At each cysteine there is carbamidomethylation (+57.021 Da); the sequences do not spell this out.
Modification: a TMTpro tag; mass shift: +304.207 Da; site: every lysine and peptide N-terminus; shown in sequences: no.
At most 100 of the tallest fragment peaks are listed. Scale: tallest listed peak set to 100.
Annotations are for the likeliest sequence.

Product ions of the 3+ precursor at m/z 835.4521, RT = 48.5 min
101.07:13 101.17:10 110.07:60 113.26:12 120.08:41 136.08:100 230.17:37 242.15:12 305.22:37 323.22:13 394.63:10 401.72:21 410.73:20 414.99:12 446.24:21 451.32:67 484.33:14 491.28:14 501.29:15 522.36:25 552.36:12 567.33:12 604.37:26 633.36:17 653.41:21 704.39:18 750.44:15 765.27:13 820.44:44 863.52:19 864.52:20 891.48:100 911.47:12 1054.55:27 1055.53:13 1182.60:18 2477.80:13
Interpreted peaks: {"451.32": "y1+ +K", "522.36": "y2+ +A", "491.28": "b2+ +GE", "604.37": "b3+ +L", "820.44": "b5+ +TD", "891.48": "b6+ +A", "1054.55": "b7+ +Y", "1182.60": "b8+ +Q", "242.15": "int. QL", "101.07": "immonium Q", "136.08": "immonium Y", "305.22": "whole tag"}
Shortlist:
* GELTDAYQLQVAEEMAK 0.99
Modifications: only the fixed ones | Monoisotopic mass: 2503.3125 Da | From protein: Jouberin (Ahi1, Q8K3E5) | Measured neutral mass: 2503.334 Da

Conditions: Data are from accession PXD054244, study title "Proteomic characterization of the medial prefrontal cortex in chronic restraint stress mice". In terms of species, the sample is from Mus musculus. The sample: material: medial prefrontal cortex. Proteolytic enzyme: trypsin. Instrument used: Orbitrap Fusion Lumos.